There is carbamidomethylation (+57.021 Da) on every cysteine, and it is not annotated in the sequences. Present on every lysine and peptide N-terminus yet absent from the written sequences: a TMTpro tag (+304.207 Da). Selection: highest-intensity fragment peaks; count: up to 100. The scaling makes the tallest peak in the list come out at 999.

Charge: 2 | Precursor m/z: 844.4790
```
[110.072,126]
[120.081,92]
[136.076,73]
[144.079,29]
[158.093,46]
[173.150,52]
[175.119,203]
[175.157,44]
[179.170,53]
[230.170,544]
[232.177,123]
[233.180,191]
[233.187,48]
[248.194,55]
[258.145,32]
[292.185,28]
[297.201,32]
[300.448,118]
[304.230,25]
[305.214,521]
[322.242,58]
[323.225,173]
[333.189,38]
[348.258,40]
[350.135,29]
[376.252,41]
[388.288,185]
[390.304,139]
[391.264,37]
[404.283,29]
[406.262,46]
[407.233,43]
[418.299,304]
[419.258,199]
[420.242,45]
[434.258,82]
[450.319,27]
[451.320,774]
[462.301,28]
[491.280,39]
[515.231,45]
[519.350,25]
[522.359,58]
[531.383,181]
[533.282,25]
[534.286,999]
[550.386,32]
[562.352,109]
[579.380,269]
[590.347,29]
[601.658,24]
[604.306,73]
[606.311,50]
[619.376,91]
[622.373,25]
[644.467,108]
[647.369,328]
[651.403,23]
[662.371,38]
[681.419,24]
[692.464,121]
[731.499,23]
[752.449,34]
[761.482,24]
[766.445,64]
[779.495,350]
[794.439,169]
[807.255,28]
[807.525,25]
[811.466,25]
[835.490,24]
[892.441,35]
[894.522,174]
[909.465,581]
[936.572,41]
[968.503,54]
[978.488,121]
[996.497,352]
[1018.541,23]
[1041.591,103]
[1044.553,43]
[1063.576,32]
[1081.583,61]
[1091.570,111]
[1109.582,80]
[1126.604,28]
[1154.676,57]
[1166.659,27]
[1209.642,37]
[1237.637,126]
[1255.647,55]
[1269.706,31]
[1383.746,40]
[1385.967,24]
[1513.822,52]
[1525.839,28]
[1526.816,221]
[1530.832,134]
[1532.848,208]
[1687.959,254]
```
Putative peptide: NDIFDSLQK 0.99
Modifications: only the fixed ones
Formula: C63[13C]14H124N14[15N]4O23
Calculated mass: 1686.9438 Da
Precursor mass error: -0.2 ppm
Share of listed intensity explained: 56%
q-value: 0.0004
Protein match: Exopolyphosphatase PRUNE1 (PRUNE1, Q86TP1)
Protein's organism: Homo sapiens
Observed mass: 1686.943 Da
Residues the ladder does not order: none
Assigned peaks: y1 451.320, y2 579.380, y3 692.464, y4 779.495, y5 894.522, y6 1041.591, y7 1154.676, y8 1269.706, b1 419.258, b2 534.286, b3 647.369, b4 794.439, b5 909.465, b6 996.497, b7 1109.582, b8 1237.637, y2-NH3 562.352, y4-H2O 761.482, b5-NH3 892.441, b6-H2O 978.488, b7-H2O 1091.570, a1 391.264, a3 619.376, a4 766.445, a6 968.503, a7 1081.583, a8 1209.642, prec 1687.959, internal-FDS 350.135, F immonium 120.081, whole tag 305.214

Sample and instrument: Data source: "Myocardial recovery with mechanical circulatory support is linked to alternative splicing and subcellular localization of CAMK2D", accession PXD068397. The sample is from Homo sapiens. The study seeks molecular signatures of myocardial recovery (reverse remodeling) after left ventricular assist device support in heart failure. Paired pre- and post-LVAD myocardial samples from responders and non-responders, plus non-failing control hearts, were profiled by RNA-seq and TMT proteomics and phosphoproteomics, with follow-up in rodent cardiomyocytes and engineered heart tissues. The protease used was trypsin. The experiment used Q Exactive HF-X as its mass spectrometer. Fragments with a clear isotope pattern were recalculated as singly charged ions.